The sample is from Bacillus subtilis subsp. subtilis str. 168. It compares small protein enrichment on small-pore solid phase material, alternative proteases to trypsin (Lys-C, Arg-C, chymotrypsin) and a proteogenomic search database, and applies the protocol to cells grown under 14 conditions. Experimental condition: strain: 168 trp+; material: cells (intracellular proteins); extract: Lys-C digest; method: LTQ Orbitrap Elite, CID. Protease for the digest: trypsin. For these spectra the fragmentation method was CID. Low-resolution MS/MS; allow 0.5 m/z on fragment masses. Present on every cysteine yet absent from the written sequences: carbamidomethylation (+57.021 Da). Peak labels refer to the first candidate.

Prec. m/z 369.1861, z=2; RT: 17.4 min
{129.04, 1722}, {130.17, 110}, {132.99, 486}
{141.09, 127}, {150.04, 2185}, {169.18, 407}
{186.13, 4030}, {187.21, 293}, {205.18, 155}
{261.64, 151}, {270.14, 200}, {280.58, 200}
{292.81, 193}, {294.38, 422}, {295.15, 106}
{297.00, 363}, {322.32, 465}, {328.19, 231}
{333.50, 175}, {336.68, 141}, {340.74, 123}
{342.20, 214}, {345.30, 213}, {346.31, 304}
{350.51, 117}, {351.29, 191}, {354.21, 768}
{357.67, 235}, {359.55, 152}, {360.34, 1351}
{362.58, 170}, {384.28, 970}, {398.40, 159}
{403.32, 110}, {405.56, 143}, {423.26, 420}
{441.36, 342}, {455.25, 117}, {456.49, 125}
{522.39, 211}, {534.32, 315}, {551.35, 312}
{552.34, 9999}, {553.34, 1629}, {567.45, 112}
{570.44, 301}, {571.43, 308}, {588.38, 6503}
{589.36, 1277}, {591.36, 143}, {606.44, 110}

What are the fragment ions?
552.34: y5, 588.38: b6, 186.13: b2, 150.04: y1, 553.34: y5 M+1, 360.34: parent-H2O^2, 589.36: b6 M+1, 384.28: b4, 354.21: y3, 423.26: b5-H2O, 169.18: b2-NH3, 441.36: b5, 534.32: y5-H2O, 571.43: b6-NH3, 570.44: b6-H2O

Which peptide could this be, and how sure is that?
GKPTGFM
Est. probability: 99%

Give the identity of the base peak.
Assignment for m/z 552.34: y5, i.e. the last 5 residues (PTGFM), charge 1+.

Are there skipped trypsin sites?
Zero missed sites.

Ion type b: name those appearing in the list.
b2, b4, b5 and b6.